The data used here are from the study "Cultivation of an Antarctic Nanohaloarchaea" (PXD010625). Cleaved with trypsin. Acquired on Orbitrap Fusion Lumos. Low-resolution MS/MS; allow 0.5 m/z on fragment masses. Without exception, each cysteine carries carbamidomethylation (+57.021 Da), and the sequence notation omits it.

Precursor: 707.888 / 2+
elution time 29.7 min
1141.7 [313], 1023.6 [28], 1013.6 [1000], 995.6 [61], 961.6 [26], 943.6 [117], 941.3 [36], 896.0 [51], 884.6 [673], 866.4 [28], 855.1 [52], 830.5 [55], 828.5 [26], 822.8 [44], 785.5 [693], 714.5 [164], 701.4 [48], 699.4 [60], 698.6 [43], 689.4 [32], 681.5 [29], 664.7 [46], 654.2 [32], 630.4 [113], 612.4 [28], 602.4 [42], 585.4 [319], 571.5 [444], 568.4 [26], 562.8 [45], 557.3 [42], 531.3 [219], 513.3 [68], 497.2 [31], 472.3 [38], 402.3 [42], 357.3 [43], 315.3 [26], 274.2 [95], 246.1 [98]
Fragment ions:
y5 585.4
y6 714.5
y7 785.5
y8 884.6
y9 1013.6
y10 1141.7
y10++ 571.5
y11++ 664.7
b2 274.2
b3 402.3
b4 531.3
b5 630.4
b6 701.4
b7 830.5
y5-NH3 568.4
y9-H2O 995.6
b4-H2O 513.3
b5-H2O 612.4
a2 246.1
a5 602.4
Likeliest peptide: SWKEVAEPVLTR (secure)
Modified residues: none
Elemental formula: C64H103N17O19
Calculated monoisotopic mass: 1413.7616 Da
Explained intensity: 85%
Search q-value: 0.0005
Measured neutral mass: 1413.761 Da
Order not fixed by the main ion series: P8-R12